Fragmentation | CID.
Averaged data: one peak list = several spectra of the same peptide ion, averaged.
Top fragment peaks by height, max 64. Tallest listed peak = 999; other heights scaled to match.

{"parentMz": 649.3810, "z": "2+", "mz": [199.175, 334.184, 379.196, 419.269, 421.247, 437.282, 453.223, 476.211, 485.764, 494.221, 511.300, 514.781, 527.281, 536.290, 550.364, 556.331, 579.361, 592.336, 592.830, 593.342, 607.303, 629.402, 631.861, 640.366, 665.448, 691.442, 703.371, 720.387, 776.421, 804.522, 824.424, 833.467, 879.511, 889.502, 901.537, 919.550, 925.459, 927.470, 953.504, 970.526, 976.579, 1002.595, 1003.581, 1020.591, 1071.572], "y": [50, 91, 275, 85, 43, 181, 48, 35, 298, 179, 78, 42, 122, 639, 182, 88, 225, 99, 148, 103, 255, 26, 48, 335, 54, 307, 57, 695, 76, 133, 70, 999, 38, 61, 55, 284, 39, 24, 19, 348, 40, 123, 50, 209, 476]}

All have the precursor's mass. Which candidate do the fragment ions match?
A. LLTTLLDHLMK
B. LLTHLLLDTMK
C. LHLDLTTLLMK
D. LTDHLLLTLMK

LLTHLLLDTMK, choice B.

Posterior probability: 99%
Assignments: 379.196 is y(3) | 494.221 is y(4) | 607.303 is y(5) | 720.387 is y(6) | 833.467 is y(7) | 970.526 is y(8) | 485.764 is y(8)^2 | 1071.572 is y(9) | 536.290 is y(9)^2 | 592.830 is y(10)^2 | 691.442 is b(6) | 804.522 is b(7) | 919.550 is b(8) | 1020.591 is b(9) | 476.211 is y(4)-H2O | 953.504 is y(8)-NH3 | 527.281 is y(9)-H2O^2 | 901.537 is b(8)-H2O | 199.175 is a(2) | 640.366 is precursor-H2O^2 | 593.342 is y(10)^2 iso1